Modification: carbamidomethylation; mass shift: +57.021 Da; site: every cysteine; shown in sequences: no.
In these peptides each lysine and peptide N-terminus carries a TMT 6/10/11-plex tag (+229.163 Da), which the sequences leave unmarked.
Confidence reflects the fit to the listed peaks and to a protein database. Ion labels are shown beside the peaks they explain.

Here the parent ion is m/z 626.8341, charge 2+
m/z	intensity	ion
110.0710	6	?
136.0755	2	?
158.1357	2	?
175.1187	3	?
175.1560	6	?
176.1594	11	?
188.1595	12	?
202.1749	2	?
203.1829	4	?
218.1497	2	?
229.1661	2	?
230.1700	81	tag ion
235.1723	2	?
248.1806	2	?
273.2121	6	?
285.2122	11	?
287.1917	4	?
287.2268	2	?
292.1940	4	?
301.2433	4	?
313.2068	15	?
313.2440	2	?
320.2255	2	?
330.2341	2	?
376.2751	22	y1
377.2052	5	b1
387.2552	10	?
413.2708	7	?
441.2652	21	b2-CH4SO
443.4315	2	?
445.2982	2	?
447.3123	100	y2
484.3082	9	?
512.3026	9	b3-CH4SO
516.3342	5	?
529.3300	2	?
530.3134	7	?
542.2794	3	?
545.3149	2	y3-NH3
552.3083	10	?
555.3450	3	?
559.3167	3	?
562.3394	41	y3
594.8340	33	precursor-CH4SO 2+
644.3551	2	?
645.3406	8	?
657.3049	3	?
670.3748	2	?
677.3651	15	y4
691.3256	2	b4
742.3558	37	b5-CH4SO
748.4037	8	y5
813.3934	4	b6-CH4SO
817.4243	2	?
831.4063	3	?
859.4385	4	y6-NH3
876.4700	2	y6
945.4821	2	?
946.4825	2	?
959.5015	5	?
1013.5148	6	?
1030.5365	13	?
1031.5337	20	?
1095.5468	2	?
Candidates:
  M(ox)QAN(deam)N(deam)AK, very high, 99%
Mods: oxidation on M1, deamidation on N4 and deamidation on N5; Formula: C46[13C]8H91N11[15N]2O18S; Precursor mass error: +0.1 ppm; Intensity explained: 62%; Bond coverage: 6 of 6; Organism: Homo sapiens; Observed mass: 1251.654 Da; Residues the ladder does not order: none

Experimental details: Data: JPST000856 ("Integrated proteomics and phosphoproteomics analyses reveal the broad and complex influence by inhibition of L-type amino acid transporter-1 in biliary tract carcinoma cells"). Biological source: Homo sapiens. Recorded for this sample: strain: KKU-100; material: biliary tract cancer cells; extract: whole proteome. For digestion, trypsin was used. The spectra were recorded on Q Exactive.